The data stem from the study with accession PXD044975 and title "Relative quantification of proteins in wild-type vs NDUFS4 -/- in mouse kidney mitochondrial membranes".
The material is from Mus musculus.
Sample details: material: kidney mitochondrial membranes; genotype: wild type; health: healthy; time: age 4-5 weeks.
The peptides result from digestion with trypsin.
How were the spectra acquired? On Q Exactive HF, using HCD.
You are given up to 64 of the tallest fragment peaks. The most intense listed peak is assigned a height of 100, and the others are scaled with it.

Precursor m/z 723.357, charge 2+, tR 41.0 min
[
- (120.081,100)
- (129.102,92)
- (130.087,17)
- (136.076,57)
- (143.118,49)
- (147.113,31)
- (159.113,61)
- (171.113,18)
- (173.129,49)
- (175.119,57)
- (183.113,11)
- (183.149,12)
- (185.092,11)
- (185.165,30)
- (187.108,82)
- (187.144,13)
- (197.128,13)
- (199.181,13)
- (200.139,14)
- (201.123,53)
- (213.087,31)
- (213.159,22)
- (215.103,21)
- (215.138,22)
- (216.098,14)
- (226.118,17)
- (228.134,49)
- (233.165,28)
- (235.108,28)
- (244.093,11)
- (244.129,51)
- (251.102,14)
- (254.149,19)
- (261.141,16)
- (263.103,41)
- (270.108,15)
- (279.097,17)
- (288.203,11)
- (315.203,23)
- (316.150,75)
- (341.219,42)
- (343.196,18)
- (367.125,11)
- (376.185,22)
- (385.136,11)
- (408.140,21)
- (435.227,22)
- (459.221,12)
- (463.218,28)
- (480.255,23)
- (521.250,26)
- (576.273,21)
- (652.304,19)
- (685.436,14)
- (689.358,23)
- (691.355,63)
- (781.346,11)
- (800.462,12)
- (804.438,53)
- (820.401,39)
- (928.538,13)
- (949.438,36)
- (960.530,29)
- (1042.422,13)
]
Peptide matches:
1) DVDGMQDAGVAVLR, 0.85
2) other, 0.15
Theoretical neutral mass: 1444.6980 Da
Intensity explained: 11%
Cleavages seen: 5 of 13
Species: Mus musculus
Peak labels: 175.119 y_1; 288.203 y_2; 685.436 y_7; 800.462 y_8; 215.103 b_2; 1042.422 b_11-NH3; 187.108 a_2